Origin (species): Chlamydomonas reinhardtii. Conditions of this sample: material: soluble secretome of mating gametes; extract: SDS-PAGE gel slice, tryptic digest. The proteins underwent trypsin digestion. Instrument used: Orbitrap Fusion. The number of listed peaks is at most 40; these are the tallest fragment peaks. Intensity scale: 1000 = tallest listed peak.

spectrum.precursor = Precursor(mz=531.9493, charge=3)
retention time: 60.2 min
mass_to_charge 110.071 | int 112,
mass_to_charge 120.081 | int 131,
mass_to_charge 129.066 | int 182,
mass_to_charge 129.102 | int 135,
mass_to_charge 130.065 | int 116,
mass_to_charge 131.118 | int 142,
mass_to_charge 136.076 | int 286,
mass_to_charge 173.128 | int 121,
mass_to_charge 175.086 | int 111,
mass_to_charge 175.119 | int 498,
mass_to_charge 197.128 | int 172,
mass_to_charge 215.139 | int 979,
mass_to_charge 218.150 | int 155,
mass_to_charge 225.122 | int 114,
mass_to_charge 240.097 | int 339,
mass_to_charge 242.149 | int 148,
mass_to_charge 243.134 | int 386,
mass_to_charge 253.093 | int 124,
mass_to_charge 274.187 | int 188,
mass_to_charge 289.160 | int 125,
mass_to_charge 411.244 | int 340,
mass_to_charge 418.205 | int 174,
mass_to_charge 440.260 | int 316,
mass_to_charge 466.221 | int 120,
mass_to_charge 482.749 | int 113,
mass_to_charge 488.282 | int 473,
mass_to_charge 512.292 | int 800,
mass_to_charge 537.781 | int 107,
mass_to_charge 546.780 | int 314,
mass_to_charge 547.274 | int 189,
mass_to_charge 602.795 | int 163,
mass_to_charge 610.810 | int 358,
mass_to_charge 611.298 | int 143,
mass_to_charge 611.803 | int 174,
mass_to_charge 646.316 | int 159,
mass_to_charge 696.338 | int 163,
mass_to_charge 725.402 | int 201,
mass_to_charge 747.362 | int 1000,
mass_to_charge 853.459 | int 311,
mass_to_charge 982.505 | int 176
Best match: ELLQQEQNVTHVR
Estimated probability: 99%
Elemental formula: C67H112N22O23
Interpreted peaks: 215.139 = a2 | 512.292 = y4 | 175.119 = y1 | 243.134 = b2 | 610.810 = y10-18(2+) | 411.244 = y3 | 546.780 = y9-18(2+) | 853.459 = y7 | 725.402 = y6 | 547.274 = y9-17(2+) | 274.187 = y2 | 982.505 = y8 | 611.803 = y10-17(2+)+i | 242.149 = internal-LQ | 611.298 = y10-17(2+) | 225.122 = b2-18 | 482.749 = y8-18(2+) | 110.071 = imm(H)